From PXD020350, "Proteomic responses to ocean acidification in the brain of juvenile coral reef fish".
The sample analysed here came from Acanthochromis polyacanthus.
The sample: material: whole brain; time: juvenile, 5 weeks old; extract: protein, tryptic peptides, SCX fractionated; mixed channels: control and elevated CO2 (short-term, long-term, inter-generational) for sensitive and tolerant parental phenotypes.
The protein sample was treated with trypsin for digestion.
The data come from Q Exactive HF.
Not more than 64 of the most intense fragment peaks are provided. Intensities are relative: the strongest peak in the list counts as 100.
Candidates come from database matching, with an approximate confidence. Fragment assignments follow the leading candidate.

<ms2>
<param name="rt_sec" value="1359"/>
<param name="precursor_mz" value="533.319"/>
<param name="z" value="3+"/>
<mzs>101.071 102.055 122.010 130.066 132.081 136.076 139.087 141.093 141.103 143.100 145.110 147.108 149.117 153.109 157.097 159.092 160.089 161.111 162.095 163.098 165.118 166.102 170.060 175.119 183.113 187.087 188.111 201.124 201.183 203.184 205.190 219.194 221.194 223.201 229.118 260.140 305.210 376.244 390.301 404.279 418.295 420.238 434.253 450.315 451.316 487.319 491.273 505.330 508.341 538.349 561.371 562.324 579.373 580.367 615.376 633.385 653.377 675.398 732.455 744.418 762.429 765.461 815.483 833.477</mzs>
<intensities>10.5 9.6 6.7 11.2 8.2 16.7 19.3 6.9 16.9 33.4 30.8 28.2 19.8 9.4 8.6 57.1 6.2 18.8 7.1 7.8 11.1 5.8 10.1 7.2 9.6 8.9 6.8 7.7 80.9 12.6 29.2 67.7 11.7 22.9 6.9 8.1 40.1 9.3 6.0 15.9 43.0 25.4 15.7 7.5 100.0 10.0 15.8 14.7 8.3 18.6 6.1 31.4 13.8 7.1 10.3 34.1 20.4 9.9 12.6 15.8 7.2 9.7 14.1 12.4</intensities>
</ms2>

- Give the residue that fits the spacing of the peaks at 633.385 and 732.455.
  The difference is 99.070, which corresponds to valine (V), residue mass 99.068.

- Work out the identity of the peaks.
  y1 +K[iTRAQ8plex] 451.316
y2 +Q 579.373
y3 +W 765.461
b1 +[iTRAQ8plex]-I 418.295
b2 +S 505.330
b3 +Q 633.385
b4 +V 732.455
b2-H2O 487.319
b3-H2O 615.376
b5-H2O 815.483
a1 390.301
imm(Q) 101.071
imm(W) 159.092
cleaved tag 305.210

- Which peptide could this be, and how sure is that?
  [iTRAQ8plex]-ISQVTWQK[iTRAQ8plex] - 99%

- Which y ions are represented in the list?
  y1, y2 and y3.

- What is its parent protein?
  Nectin cell adhesion molecule 1a (A0A3Q1F055), residues 53 to 60; number of other genes with the same peptide: 2.

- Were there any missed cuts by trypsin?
  Zero.

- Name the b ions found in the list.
  b1, b2, b3 and b4.